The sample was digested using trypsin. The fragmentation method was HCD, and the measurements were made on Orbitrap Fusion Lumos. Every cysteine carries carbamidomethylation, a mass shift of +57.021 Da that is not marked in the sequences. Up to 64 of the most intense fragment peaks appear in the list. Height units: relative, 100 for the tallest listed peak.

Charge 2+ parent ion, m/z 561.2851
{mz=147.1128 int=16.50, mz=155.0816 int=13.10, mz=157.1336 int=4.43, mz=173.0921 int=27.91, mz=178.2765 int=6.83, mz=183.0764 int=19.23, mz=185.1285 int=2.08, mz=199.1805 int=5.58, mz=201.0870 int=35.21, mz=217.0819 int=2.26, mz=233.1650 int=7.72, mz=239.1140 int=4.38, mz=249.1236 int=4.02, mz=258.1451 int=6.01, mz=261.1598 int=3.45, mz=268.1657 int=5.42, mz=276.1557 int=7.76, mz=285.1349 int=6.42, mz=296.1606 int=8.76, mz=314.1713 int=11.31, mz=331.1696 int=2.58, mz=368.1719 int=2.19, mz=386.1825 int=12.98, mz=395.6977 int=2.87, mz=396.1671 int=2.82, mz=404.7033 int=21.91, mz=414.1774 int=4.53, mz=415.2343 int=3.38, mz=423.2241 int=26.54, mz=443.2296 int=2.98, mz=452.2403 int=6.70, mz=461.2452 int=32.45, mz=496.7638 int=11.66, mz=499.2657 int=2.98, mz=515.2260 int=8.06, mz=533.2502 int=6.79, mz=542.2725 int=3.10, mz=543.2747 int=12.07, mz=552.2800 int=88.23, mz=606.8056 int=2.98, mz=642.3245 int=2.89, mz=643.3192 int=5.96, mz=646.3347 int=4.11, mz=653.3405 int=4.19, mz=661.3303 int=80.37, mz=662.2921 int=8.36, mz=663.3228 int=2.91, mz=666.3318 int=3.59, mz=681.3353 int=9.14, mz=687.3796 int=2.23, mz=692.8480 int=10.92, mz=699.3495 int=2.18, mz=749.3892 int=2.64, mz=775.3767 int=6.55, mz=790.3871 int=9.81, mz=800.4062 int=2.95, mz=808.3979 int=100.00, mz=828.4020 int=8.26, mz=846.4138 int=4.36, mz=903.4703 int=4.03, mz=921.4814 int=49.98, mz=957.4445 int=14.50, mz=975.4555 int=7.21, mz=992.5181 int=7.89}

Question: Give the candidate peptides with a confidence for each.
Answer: EALFTHFEK
Reliability: 99%
Close rivals: none found

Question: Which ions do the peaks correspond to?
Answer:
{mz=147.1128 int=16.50 y(1), mz=155.0816 int=13.10 ?, mz=157.1336 int=4.43 int. AL-CO, mz=173.0921 int=27.91 a(2), mz=178.2765 int=6.83 ?, mz=183.0764 int=19.23 b(2)-H2O, mz=185.1285 int=2.08 int. AL, mz=199.1805 int=5.58 ?, mz=201.0870 int=35.21 b(2), mz=217.0819 int=2.26 ?, mz=233.1650 int=7.72 int. LF-CO, mz=239.1140 int=4.38 int. TH, mz=249.1236 int=4.02 int. FT, mz=258.1451 int=6.01 y(2)-H2O, mz=261.1598 int=3.45 int. LF, mz=268.1657 int=5.42 ?, mz=276.1557 int=7.76 y(2), mz=285.1349 int=6.42 int. HF, mz=296.1606 int=8.76 b(3)-H2O, mz=314.1713 int=11.31 b(3), mz=331.1696 int=2.58 y(5)++, mz=368.1719 int=2.19 int. FTH-H2O, mz=386.1825 int=12.98 int. FTH, mz=395.6977 int=2.87 y(6)-H2O++, mz=396.1671 int=2.82 int. HFE-H2O, mz=404.7033 int=21.91 y(6)++, mz=414.1774 int=4.53 int. HFE, mz=415.2343 int=3.38 ?, mz=423.2241 int=26.54 y(3), mz=443.2296 int=2.98 b(4)-H2O, mz=452.2403 int=6.70 y(7)-H2O++, mz=461.2452 int=32.45 ?, mz=496.7638 int=11.66 y(8)++, mz=499.2657 int=2.98 int. LFTH, mz=515.2260 int=8.06 int. THFE, mz=533.2502 int=6.79 int. FTHF, mz=542.2725 int=3.10 y(4)-H2O, mz=543.2747 int=12.07 ?, mz=552.2800 int=88.23 p-H2O++, mz=606.8056 int=2.98 ?, mz=642.3245 int=2.89 ?, mz=643.3192 int=5.96 y(5)-H2O, mz=646.3347 int=4.11 ?, mz=653.3405 int=4.19 ?, mz=661.3303 int=80.37 y(5), mz=662.2921 int=8.36 ?, mz=663.3228 int=2.91 ?, mz=666.3318 int=3.59 ?, mz=681.3353 int=9.14 b(6)-H2O, mz=687.3796 int=2.23 ?, mz=692.8480 int=10.92 ?, mz=699.3495 int=2.18 b(6), mz=749.3892 int=2.64 ?, mz=775.3767 int=6.55 ?, mz=790.3871 int=9.81 y(6)-H2O, mz=800.4062 int=2.95 ?, mz=808.3979 int=100.00 y(6), mz=828.4020 int=8.26 b(7)-H2O, mz=846.4138 int=4.36 b(7), mz=903.4703 int=4.03 y(7)-H2O, mz=921.4814 int=49.98 y(7), mz=957.4445 int=14.50 b(8)-H2O, mz=975.4555 int=7.21 b(8), mz=992.5181 int=7.89 y(8)}

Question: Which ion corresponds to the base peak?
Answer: The peak at m/z 808.3979 belongs to y(6), i.e. the last 6 residues (FTHFEK), charge 1+.

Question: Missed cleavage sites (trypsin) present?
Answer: The peptide contains none.